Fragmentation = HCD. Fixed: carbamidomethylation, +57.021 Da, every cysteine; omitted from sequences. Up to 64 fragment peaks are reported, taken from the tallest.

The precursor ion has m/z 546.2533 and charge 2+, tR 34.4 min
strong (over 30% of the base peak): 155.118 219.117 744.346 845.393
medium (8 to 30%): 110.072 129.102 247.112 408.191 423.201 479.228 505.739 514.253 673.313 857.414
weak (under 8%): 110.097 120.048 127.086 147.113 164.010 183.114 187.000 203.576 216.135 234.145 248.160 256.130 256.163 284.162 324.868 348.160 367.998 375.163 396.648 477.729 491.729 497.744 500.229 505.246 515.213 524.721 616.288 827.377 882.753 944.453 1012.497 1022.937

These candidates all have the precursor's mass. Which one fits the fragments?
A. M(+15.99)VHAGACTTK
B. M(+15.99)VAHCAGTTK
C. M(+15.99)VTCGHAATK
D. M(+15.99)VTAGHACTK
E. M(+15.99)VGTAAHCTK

Answer: D
For the b and y ions, the match counts are 6 for A, 6 for B, 8 for C, 11 for D and 8 for E.

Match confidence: 0.99
Fragment assignments: 110.072 -> immonium H; 120.048 -> a1; 129.102 -> y1-H2O; 147.113 -> y1; 183.114 -> b2-CH4SO; 219.117 -> a2; 247.112 -> b2; 248.160 -> y2; 284.162 -> b3-CH4SO; 348.160 -> b3; 408.191 -> y3; 423.201 -> y8(2+); 479.228 -> y4; 514.253 -> prec-CH4SO(2+); 616.288 -> y5; 673.313 -> y6; 744.346 -> y7; 827.377 -> y8-H2O; 845.393 -> y8